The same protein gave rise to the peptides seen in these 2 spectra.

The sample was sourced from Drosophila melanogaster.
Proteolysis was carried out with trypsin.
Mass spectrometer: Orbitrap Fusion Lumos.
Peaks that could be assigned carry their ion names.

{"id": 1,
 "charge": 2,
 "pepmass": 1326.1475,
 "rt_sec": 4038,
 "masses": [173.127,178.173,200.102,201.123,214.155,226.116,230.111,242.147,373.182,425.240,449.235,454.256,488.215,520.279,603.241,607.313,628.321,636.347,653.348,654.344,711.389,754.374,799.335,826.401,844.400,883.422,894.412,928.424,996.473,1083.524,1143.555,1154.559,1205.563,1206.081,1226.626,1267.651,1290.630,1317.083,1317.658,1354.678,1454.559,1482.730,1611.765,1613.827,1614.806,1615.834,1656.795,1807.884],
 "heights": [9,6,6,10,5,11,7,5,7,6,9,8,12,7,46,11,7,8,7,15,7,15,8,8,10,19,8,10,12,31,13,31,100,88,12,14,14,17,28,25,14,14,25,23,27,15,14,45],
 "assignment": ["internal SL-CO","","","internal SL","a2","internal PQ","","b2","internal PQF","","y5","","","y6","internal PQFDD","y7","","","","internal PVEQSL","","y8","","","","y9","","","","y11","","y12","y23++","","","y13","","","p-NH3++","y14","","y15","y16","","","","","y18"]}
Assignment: QIPQFDDPVEQSLASLEFSAGSTGK
Certainty: 0.99

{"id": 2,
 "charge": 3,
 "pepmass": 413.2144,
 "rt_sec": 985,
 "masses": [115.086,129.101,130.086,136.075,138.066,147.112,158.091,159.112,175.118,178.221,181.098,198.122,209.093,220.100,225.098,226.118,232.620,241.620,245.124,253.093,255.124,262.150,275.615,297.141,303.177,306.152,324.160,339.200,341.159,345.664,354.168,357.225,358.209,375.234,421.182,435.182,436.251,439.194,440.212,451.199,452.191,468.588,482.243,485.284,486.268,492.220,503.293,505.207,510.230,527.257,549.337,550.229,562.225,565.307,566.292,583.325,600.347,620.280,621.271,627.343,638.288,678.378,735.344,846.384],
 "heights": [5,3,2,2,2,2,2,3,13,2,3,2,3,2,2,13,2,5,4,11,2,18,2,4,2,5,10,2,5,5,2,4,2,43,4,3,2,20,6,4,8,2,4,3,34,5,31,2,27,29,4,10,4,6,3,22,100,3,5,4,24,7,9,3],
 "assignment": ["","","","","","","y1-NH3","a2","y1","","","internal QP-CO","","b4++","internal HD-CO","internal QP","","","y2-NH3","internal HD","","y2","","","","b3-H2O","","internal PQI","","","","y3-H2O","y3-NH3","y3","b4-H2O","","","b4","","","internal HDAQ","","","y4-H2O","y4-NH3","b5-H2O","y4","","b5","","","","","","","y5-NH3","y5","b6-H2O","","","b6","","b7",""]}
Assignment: SVHDAQPQISR
Certainty: 0.99

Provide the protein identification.
Homeotic protein female sterile (fs(1)h, P13709).